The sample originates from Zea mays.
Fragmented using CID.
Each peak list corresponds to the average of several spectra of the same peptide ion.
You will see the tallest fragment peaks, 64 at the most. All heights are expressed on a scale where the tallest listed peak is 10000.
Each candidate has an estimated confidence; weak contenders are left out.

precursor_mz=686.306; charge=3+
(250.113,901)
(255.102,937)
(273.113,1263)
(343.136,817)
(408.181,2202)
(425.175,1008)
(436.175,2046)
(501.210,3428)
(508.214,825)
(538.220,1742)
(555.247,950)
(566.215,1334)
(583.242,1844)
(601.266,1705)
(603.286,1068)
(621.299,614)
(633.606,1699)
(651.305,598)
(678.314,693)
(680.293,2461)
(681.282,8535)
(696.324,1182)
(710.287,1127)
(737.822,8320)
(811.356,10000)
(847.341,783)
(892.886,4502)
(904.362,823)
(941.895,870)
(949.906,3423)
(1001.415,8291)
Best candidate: GTNYFIC(+57.02)SIPGHC(+57.02)QSGMK, 0.99
Elemental formula: C87H133N25O27S3 | Theoretical neutral mass: 2055.8965 Da | Explained intensity: 91% | Backbone bonds with an ion: 10 of 17 | Order not shown by the fragments: G1-T2, S8-I9, C13-K18
Fragment matches:
(250.113,901) (unknown)
(255.102,937) (b3-H2O)
(273.113,1263) (b3)
(343.136,817) (unknown)
(408.181,2202) (a4)
(425.175,1008) (internal-NYF)
(436.175,2046) (b4)
(501.210,3428) (y9++)
(508.214,825) (internal-FIC(+57.02)S)
(538.220,1742) (unknown)
(555.247,950) (a5)
(566.215,1334) (b5-NH3)
(583.242,1844) (b5)
(601.266,1705) (y11++)
(603.286,1068) (unknown)
(621.299,614) (unknown)
(633.606,1699) (y16+++)
(651.305,598) (unknown)
(678.314,693) (b6-H2O)
(680.293,2461) (prec-H2O+++)
(681.282,8535) (y12++)
(696.324,1182) (b6)
(710.287,1127) (y6)
(737.822,8320) (y13++)
(811.356,10000) (y14++)
(847.341,783) (y7)
(892.886,4502) (y15++)
(904.362,823) (y8)
(941.895,870) (unknown)
(949.906,3423) (y16++)
(1001.415,8291) (y9)